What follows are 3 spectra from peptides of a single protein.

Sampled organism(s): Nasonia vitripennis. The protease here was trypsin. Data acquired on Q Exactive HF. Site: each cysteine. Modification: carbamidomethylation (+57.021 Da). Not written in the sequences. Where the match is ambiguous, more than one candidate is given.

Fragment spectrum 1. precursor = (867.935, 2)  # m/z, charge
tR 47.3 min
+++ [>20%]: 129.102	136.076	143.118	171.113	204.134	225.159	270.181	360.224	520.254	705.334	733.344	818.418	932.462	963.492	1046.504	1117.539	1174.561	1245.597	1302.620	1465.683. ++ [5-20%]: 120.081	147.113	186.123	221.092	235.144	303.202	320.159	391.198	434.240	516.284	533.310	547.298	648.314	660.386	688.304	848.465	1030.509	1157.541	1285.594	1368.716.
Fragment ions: 147.11 = y1 | 204.13 = y2 | 303.20 = y3 | 360.22 = y4 | 520.25 = y5 | 648.31 = y6 | 705.33 = y7 | 818.42 = y8 | 932.46 = y9 | 1046.50 = y10 | 1117.54 = y11 | 1174.56 = y12 | 1245.60 = y13 | 1302.62 = y14 | 1465.68 = y15 | 733.34 = y15^2 | 171.11 = b2 | 270.18 = b3 | 129.10 = y1-H2O | 186.12 = y2-H2O | 688.30 = y7-NH3 | 1157.54 = y12-NH3 | 1285.59 = y14-NH3 | 143.12 = a2 | 221.09 = int(YG) | 320.16 = int(VYG) | 391.20 = int(VYGA) | 136.08 = imm Y
Peptide call: GIVYGAGANNLGQCGVGK - 99%

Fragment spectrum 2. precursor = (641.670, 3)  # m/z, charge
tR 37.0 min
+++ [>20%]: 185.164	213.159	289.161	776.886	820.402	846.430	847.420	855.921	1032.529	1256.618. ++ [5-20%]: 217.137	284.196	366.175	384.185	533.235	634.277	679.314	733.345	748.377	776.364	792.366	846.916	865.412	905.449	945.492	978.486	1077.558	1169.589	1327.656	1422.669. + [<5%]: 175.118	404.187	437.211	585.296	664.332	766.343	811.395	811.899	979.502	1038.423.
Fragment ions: 175.12 = y1 | 289.16 = y2 | 404.19 = y3 | 533.24 = y4 | 634.28 = y5 | 733.35 = y6 | 846.43 = y7 | 945.49 = y8 | 1032.53 = y9 | 1169.59 = y10 | 585.30 = y10^2 | 1256.62 = y11 | 1327.66 = y12 | 664.33 = y12^2 | 748.38 = y14^2 | 776.89 = y15^2 | 820.40 = y16^2 | 855.92 = y17^2 | 905.45 = y18^2 | 213.16 = b2 | 284.20 = b3 | 1077.56 = b12 | 811.40 = y16-H2O^2 | 846.92 = y17-H2O^2 | 185.16 = a2 | 811.90 = y16-H2O^2 13C | 847.42 = y17-H2O^2 13C
Peptide call: LVASGPAASHSVIVTEDNR - 99%

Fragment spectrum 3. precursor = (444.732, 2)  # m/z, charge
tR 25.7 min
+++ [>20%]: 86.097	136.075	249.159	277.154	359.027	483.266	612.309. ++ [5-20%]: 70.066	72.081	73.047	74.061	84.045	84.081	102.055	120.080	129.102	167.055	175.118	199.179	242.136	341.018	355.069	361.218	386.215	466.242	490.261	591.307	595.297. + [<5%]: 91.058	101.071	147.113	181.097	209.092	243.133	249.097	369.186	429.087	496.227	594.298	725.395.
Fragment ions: 175.12 = y1 | 386.22 = y3 | 483.27 = y4 | 242.14 = y4^2 | 612.31 = y5 | 725.40 = y6 | 277.15 = b2 | 369.19 = y3-NH3 | 466.24 = y4-NH3 | 594.30 = y5-H2O | 249.16 = a2 | 243.13 = int(LE) | 70.07 = imm P | 84.05 = imm E-H2O | 86.10 = imm L/I | 102.06 = imm E | 136.08 = imm Y
Peptide call: YLEPPNR - 99%

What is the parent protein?
Protein RCC2 homolog (100119107, A0A7M7QRQ6).

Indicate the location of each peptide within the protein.
LVASGPAASHSVIVTEDNR (120-138), GIVYGAGANNLGQCGVGK (189-206), YLEPPNR (346-352).

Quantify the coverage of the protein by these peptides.
They cover 44 of 486 residues (9%).